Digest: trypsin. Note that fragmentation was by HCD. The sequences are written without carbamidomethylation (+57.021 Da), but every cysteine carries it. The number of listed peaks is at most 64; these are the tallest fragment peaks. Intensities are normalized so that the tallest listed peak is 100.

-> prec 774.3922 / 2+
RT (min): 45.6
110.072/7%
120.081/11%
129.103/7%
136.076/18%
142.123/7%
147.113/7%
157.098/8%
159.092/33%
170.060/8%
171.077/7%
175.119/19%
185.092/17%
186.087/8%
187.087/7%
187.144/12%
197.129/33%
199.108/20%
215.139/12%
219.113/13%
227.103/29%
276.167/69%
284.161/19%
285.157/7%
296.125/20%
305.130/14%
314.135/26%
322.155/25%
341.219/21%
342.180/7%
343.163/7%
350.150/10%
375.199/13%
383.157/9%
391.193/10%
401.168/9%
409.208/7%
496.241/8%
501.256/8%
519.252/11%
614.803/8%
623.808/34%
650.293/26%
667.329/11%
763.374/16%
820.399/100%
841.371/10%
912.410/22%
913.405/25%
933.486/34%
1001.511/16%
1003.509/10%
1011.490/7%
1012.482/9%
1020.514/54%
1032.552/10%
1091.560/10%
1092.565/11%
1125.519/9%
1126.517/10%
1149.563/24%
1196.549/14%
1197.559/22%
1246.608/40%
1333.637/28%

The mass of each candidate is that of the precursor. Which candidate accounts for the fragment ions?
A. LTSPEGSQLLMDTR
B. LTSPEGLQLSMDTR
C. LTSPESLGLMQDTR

C
b and y ions matched: 10 for A, 10 for B and 15 for C.

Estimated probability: 99%
Ions assigned:
ion	m/z
y7	820.399
y2	276.167
y9	1020.514
y11	1246.608
y11²⁺	623.808
y8	933.486
b2-H2O	197.129
internal PE	227.103
y12	1333.637
internal SPE	314.135
y5	650.293
y10	1149.563
internal PE-CO	199.108
internal SPE-H2O	296.125
b3-H2O	284.161
y1	175.119
internal SP	185.092
y6	763.374
b2	215.139
a2	187.144
y4	519.252
y12²⁺	667.329
y3	391.193
internal SPES	401.168
y11-H2O²⁺	614.803
internal SP-CO	157.098
Probably mixed in: WYANVASYTDAER, 2+, precursor 773.35. Ions: b2 350.150, y3 375.199, y7 841.371, y8 912.410, y10 1125.519, y11 1196.549